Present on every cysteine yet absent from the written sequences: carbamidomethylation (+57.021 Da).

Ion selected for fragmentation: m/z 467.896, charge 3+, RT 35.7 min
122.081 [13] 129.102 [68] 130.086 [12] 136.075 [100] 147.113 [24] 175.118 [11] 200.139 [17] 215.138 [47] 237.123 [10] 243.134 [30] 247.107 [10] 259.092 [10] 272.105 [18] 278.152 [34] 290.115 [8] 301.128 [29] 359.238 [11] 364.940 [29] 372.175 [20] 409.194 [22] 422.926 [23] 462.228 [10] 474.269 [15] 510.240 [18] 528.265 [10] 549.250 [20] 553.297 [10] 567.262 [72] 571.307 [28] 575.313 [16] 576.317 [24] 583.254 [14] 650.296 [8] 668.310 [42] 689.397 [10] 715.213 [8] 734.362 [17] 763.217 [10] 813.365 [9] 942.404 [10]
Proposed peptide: AKLEEYTGTMMK (prob. 99%)
PTMs: none
Molecular formula: C60H100N14O20S2
Monoisotopic mass: 1400.6680 Da
Intensity explained: 70%
Protein's organism: Homo sapiens
Precursor neutral mass: 1400.666 Da
Order taken from the database: A1-K2, L3-E5
Explained peaks: 129.102 = y1-H2O, 130.086 = y1-NH3, 136.075 = imm(Y), 147.113 = y1, 200.139 = b2, 215.138 = int. LE-CO, 243.134 = int. LE, 259.092 = int. EE, 272.105 = int. GTM-H2O, 278.152 = y2, 290.115 = int. GTM, 372.175 = int. LEE, 409.194 = y3, 510.240 = y4, 549.250 = y5-H2O, 553.297 = b5-H2O, 567.262 = y5, 571.307 = b5, 650.296 = y6-H2O, 668.310 = y6, 813.365 = y7-H2O, 942.404 = y8-H2O

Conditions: Sampled organism(s): Homo sapiens. Tandem mass spectra were obtained by HCD.